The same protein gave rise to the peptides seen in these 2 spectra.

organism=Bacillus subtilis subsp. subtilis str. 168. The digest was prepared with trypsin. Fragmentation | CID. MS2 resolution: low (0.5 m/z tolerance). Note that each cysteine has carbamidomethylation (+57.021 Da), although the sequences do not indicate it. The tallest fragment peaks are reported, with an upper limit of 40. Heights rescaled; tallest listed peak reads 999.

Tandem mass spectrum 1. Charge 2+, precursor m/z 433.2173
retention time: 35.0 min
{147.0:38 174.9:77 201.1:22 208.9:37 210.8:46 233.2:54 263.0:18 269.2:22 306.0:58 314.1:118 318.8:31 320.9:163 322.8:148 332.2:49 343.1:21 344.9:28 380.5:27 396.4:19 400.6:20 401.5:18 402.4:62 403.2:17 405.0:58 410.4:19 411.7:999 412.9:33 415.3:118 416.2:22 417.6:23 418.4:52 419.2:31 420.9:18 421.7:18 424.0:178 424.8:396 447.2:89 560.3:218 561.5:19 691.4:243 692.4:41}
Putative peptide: (carb)-MMIDGKK
Conf.: 85%
Other candidates: something unlisted [15%]
Fragment matches: b1 (174.9), b2 (306.0), y3-H2O (314.1), y3 (332.2), parent-H2O²⁺ (424.0), y4 (447.2), y5 (560.3), y6 (691.4), y6+i (692.4)

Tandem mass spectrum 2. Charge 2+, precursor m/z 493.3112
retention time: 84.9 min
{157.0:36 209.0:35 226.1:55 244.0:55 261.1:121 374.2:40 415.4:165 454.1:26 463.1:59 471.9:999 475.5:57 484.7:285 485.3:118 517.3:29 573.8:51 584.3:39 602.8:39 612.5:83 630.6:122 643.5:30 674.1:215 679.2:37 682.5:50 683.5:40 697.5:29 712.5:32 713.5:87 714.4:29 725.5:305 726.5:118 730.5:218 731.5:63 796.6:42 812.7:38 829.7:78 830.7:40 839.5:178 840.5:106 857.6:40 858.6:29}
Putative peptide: (carb)-LVSRLINK
Conf.: 85%
Other candidates: something unlisted [15%]
Fragment matches: b1 (157.0), y2 (261.1), y3 (374.2), y7²⁺ (415.4), parent-H2O²⁺ (484.7), b5 (612.5), y5 (643.5), a6 (697.5), y6-H2O (712.5), y6-NH3 (713.5), y6-NH3+i (714.4), b6 (725.5), b6+i (726.5), y6 (730.5), y6+i (731.5), y7 (829.7), y7+i (830.7), b7 (839.5), b7+i (840.5)

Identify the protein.
Small ribosomal subunit protein uS7 (rpsG, P21469).

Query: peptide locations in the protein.
LVSRLINK (22-29), MMIDGKK (30-36).

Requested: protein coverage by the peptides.
Out of 156 residues, 15; that is 10%.